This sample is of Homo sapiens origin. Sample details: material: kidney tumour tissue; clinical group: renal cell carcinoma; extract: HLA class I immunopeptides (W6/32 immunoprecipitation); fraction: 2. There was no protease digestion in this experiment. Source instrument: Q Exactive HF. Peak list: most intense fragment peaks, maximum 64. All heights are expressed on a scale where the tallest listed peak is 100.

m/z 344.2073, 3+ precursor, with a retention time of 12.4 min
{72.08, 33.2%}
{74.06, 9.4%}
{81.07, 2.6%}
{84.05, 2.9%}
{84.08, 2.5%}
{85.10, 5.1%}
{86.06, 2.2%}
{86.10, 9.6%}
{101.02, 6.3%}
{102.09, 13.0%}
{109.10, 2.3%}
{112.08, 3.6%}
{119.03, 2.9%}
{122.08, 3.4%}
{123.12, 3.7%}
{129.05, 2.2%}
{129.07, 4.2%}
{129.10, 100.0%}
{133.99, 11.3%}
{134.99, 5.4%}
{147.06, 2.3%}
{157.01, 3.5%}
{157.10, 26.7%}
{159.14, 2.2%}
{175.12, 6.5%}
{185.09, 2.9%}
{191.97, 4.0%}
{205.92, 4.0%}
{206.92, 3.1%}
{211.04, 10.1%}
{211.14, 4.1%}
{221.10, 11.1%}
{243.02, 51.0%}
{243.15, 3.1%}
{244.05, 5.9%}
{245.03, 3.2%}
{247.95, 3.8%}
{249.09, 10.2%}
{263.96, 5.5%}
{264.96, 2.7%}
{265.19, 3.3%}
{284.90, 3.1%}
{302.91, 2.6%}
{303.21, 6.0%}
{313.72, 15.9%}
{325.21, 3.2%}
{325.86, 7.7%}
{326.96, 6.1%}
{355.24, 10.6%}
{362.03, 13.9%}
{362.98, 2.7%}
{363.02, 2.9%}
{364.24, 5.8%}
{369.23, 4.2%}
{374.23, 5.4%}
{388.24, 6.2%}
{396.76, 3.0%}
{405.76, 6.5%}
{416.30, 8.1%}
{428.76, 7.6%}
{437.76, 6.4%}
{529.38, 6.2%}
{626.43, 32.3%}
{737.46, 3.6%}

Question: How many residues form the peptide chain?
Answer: 9 amino acid residues.

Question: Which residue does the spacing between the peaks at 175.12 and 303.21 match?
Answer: Taking the difference yields 128.09, in agreement with lysine (K), residue mass 128.09.

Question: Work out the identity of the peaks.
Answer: 175.12: y1 +R, 303.21: y2 +K, 416.30: y3 +I, 529.38: y4 +L, 265.19: y4(2+), 626.43: y5 +P, 313.72: y5(2+), 364.24: y6(2+) +T, 437.76: y7(2+) +M(+15.99), 157.10: b2 +GV, 428.76: b8(2+), 355.24: y6-18(2+), 405.76: y7-64(2+), 129.10: a2, 211.14: internal-PL, 221.10: internal-M(+15.99)T-28, 249.09: internal-M(+15.99)T, 72.08: imm. V, 74.06: imm. T, 84.08: imm. K-17, 86.10: imm. L/I

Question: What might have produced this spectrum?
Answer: GVM(+15.99)TPLIKR
Probability correct: 99%
Not ruled out: none in contention